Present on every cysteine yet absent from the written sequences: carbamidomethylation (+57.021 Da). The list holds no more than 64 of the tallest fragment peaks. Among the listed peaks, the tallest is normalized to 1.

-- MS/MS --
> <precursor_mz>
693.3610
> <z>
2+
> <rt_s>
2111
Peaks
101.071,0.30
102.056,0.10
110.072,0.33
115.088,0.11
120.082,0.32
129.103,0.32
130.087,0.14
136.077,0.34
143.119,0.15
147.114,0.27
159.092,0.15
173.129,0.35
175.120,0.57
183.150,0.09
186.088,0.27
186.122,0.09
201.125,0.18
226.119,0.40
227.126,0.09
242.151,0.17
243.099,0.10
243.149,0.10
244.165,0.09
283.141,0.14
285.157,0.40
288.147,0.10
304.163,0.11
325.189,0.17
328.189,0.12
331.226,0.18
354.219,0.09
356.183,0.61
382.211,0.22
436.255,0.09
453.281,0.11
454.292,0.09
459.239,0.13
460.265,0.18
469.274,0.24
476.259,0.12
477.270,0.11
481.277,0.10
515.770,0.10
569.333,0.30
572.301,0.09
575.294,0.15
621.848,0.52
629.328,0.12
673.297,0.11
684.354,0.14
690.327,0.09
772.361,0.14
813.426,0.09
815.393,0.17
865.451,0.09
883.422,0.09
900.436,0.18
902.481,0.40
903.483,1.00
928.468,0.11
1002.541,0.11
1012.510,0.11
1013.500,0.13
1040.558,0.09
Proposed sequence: (+27.99)-DVLLQVDDERR
Est. probability: 0.85
Alternative assignments: none of these (confidence 0.15)
PTMs: formylation on the N-terminus; Precursor mass error: +9.2 ppm; Species: Homo sapiens
Ion assignments: imm. Q at 101.07, imm. E at 102.06, y1 at 175.12, b2 at 243.10, a3 at 328.19, y2 at 331.23, b3 at 356.18, y3 at 460.27, b4 at 469.27, y8++ at 515.77, y4 at 575.29, y10++ at 621.85, y5-NH3 at 673.30, parent-H2O++ at 684.35, y5 at 690.33, y6-NH3 at 772.36, y7-NH3 at 900.44, y8-H2O at 1012.51, y8-NH3 at 1013.50

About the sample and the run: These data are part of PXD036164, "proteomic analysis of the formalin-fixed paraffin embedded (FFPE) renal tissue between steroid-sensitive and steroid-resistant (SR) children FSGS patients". Sample source (organism): Homo sapiens. The sample: material: kidney biopsy, formalin-fixed paraffin-embedded; clinical group: focal segmental glomerulosclerosis (children). Enzymatic digestion was performed using trypsin. Spectra were acquired by HCD fragmentation; the instrument was Q Exactive HF.